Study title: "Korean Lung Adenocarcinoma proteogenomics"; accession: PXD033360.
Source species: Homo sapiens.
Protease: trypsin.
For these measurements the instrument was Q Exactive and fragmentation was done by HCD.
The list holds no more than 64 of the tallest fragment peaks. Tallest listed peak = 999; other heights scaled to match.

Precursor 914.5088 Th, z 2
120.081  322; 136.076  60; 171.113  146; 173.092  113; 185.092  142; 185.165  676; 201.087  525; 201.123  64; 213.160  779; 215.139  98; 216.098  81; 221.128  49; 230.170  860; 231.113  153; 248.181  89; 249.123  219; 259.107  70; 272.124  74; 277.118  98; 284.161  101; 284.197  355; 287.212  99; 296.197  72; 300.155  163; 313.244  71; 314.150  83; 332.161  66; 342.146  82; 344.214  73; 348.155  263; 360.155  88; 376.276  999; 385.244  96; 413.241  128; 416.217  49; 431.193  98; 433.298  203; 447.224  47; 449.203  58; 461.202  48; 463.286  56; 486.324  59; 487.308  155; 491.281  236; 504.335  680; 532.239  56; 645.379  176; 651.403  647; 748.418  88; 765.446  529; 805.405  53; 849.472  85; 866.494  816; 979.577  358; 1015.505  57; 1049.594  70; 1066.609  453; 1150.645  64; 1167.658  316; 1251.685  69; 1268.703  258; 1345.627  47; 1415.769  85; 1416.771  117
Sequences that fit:
  LVAEFTTSLTNFQK[TMT6plex] 0.99
PTMs: a TMT 6/10/11-plex tag on K14
Calculated monoisotopic mass: 1826.9981 Da
Mass error: +2.7 ppm
Intensity explained: 83%
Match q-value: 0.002
Protein match: Syntaxin-7 (STX7, O15400)
Peak annotations:
120.08 → imm(F)
171.11 → internal VA
173.09 → internal AE-CO
185.17 → a2
201.09 → internal AE
201.12 → internal SL
213.16 → b2
215.14 → internal LT
216.10 → internal TN
221.13 → internal FT-CO
230.17 → tag ion
231.11 → internal FT-H2O
249.12 → internal FT
259.11 → internal EF-H2O
277.12 → internal EF
284.20 → b3
300.16 → internal VAE
348.16 → internal AEF
376.28 → y1
385.24 → a4
413.24 → b4
416.22 → internal SLTN
447.22 → internal VAEF
449.20 → internal AEFT
486.32 → y2-H2O
487.31 → y2-NH3
504.34 → y2
651.40 → y3
748.42 → y4-NH3
765.45 → y4
849.47 → y5-NH3
866.49 → y5
979.58 → y6
1066.61 → y7
1167.66 → y8
1251.69 → y9-NH3
1268.70 → y9
1415.77 → y10
1416.77 → y10 M+1